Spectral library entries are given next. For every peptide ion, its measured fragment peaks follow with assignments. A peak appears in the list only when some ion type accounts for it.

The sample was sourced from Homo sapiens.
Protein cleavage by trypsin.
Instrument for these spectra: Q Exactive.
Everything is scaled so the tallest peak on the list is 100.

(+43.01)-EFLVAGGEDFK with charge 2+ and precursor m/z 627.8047
mz: 72.081 abundance: 22 assignment: imm. V
mz: 84.081 abundance: 12 assignment: imm. K-NH3
mz: 86.097 abundance: 71 assignment: imm. L/I
mz: 102.055 abundance: 10 assignment: imm. E
mz: 120.081 abundance: 40 assignment: imm. F
mz: 129.102 abundance: 15 assignment: y1-H2O
mz: 130.086 abundance: 4 assignment: y1-NH3
mz: 147.113 abundance: 13 assignment: y1
mz: 173.056 abundance: 15 assignment: b1
mz: 276.168 abundance: 10 assignment: y2-H2O
mz: 294.180 abundance: 2 assignment: y2
mz: 320.124 abundance: 100 assignment: b2
mz: 405.208 abundance: 3 assignment: a3
mz: 433.209 abundance: 23 assignment: b3
mz: 723.332 abundance: 2 assignment: y7
ID confidence: probable, 90%

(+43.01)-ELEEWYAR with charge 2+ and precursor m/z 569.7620
mz: 84.045 abundance: 12 assignment: imm. E-H2O
mz: 86.097 abundance: 100 assignment: imm. L/I
mz: 102.055 abundance: 43 assignment: imm. E
mz: 136.076 abundance: 17 assignment: imm. Y
mz: 145.061 abundance: 33 assignment: a1
mz: 158.092 abundance: 2 assignment: y1-NH3
mz: 173.055 abundance: 73 assignment: b1
mz: 175.119 abundance: 21 assignment: y1
mz: 215.139 abundance: 15 assignment: int(LE-CO)
mz: 225.122 abundance: 2 assignment: int(LE-H2O)
mz: 229.130 abundance: 1 assignment: y2-NH3
mz: 231.096 abundance: 1 assignment: int(EE-CO)
mz: 241.081 abundance: 5 assignment: int(EE-H2O)
mz: 243.134 abundance: 12 assignment: int(LE)
mz: 246.155 abundance: 9 assignment: y2
mz: 258.143 abundance: 3 assignment: a2
mz: 259.092 abundance: 7 assignment: int(EE)
mz: 286.138 abundance: 14 assignment: b2
mz: 372.175 abundance: 2 assignment: int(LEE)
mz: 409.220 abundance: 15 assignment: y3
mz: 415.182 abundance: 1 assignment: b3
mz: 595.298 abundance: 24 assignment: y4
mz: 724.341 abundance: 18 assignment: y5
mz: 853.381 abundance: 11 assignment: y6
ID confidence: probable, 90%

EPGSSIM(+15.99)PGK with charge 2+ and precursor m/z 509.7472
mz: 60.045 abundance: 10 assignment: imm. S
mz: 70.066 abundance: 55 assignment: imm. P
mz: 84.045 abundance: 8 assignment: imm. E-H2O
mz: 84.081 abundance: 19 assignment: imm. K-NH3
mz: 86.097 abundance: 61 assignment: imm. L/I
mz: 102.055 abundance: 17 assignment: a1
mz: 117.066 abundance: 26 assignment: int(GS-CO)
mz: 127.086 abundance: 2 assignment: int(PG-CO)
mz: 129.102 abundance: 33 assignment: y1-H2O
mz: 130.086 abundance: 9 assignment: y1-NH3
mz: 145.061 abundance: 9 assignment: int(GS)
mz: 147.112 abundance: 16 assignment: y1
mz: 155.081 abundance: 6 assignment: int(PG)
mz: 173.128 abundance: 10 assignment: int(SI-CO)
mz: 183.113 abundance: 6 assignment: int(SI-H2O)
mz: 199.107 abundance: 6 assignment: a2
mz: 201.123 abundance: 8 assignment: int(SI)
mz: 204.134 abundance: 14 assignment: y2
mz: 209.092 abundance: 64 assignment: b2-H2O
mz: 281.159 abundance: 2 assignment: y5++
mz: 283.176 abundance: 7 assignment: y3-H2O
mz: 301.187 abundance: 100 assignment: y3
mz: 353.145 abundance: 8 assignment: b4-H2O
mz: 384.222 abundance: 2 assignment: y4-CH4SO
mz: 430.211 abundance: 3 assignment: y4-H2O
mz: 445.225 abundance: 5 assignment: y9++
mz: 448.221 abundance: 17 assignment: y4
mz: 561.306 abundance: 8 assignment: y5
mz: 648.337 abundance: 13 assignment: y6
mz: 792.383 abundance: 9 assignment: y8
ID confidence: confident, 99%